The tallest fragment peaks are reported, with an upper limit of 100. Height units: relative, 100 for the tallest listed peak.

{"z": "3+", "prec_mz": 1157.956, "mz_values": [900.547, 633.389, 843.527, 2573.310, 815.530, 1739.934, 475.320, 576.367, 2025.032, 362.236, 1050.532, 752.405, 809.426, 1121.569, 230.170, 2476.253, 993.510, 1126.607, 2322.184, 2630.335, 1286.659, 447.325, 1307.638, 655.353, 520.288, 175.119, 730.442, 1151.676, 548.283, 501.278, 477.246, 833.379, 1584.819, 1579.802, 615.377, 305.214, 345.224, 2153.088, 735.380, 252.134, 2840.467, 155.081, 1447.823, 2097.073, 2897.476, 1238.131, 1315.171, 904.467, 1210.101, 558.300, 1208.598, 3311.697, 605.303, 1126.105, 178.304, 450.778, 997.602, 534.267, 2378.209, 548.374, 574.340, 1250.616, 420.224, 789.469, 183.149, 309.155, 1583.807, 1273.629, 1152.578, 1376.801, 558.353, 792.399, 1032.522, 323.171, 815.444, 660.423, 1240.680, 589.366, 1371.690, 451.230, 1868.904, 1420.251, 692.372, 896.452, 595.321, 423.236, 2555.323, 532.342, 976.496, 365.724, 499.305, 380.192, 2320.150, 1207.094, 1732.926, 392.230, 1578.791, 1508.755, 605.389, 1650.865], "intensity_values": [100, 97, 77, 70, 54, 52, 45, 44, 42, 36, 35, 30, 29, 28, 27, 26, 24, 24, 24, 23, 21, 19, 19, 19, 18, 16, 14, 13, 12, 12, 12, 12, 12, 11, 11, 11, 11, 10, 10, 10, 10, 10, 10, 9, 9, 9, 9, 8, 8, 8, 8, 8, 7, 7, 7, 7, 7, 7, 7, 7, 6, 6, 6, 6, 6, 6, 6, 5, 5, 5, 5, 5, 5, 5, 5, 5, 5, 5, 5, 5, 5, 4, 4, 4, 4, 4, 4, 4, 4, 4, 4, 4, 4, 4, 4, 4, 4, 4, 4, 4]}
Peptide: [TMTpro]-GLTGPIGPPGPAGAP[Oxidation]GDK[TMTpro]GEAGPSGPPGPTGAR
Confidence in the match: 70%
Peak annotations:
b7: 900.547
b4: 633.389
b6: 843.527
a6: 815.530
y16: 1739.934
b2: 475.320
b3: 576.367
y19: 2025.032
b1: 362.236
y12: 1050.532
y8: 752.405
y9: 809.426
y13: 1121.569
y11: 993.510
y26^2: 1286.659
a2: 447.325
y15: 1307.638
y7: 655.353
y1: 175.119
b5: 730.442
b10: 1151.676
y5: 501.278
int. PPGPAG: 477.246
b4-18: 615.377
whole tag: 305.214
y21: 2153.088
y8-17: 735.380
int. GPP: 252.134
int. GP: 155.081
b14: 1447.823
y25^2: 1238.131
y27^2: 1315.171
int. P[Oxidation]GDK[TMTpro]GE: 904.467
y6: 558.300
b8: 997.602
y24: 2378.209
a3: 548.374
y14: 1250.616
int. PPGPA: 420.224
int. GPPG: 309.155
y23-17^2: 1152.578
b3-18: 558.353
y9-17: 792.399
y12-18: 1032.522
int. PGPA: 323.171
int. PGPAGA: 451.230
y10: 896.452
int. PGPAG: 380.192
b17: 1732.926

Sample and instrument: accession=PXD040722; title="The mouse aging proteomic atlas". The sample comes from Mus musculus. Cleavage enzyme: trypsin. MS used: Orbitrap Fusion Lumos.